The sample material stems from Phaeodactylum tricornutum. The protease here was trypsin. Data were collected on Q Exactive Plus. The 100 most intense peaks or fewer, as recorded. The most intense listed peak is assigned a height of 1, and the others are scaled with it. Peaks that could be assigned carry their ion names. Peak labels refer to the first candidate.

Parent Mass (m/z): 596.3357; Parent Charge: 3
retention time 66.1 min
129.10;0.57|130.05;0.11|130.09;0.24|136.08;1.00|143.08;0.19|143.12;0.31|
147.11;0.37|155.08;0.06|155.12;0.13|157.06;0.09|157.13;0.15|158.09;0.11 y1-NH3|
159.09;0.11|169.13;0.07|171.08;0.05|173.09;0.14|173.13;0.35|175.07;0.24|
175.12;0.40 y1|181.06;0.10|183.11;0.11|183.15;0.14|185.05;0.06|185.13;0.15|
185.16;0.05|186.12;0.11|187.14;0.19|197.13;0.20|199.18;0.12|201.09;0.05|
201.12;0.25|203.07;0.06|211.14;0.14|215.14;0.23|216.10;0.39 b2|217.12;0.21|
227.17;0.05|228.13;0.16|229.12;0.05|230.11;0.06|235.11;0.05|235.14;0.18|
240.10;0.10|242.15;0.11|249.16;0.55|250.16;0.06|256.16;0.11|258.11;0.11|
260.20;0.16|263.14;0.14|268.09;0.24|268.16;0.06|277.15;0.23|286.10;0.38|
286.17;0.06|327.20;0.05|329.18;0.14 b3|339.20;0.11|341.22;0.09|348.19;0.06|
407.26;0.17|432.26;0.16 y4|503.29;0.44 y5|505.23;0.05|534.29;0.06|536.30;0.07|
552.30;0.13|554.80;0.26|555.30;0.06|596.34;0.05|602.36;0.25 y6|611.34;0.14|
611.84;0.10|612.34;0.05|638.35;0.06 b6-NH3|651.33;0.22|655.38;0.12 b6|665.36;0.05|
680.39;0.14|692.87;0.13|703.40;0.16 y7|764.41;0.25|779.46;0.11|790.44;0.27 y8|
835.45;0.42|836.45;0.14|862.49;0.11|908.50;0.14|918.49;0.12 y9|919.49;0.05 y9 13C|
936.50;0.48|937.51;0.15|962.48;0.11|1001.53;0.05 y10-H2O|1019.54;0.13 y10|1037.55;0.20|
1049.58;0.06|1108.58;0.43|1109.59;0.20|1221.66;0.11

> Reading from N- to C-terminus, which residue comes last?
Arginine [R].

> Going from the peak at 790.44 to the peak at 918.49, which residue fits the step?
Observed 128.05, residue mass 128.06, matched to glutamine (Q).

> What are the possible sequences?
SQLLNVLTQSTVAAVSR [0.90]
Probably mixed in: DSTVYIAEEVKEYLK, 3+, precursor 596.31. Ions: 147.11 = y1, 203.07 = b2, 260.20 = y2, 552.30 = y4, 680.39 = y5, 908.50 = y7, 1037.55 = y8, 1108.58 = y9, 1221.66 = y10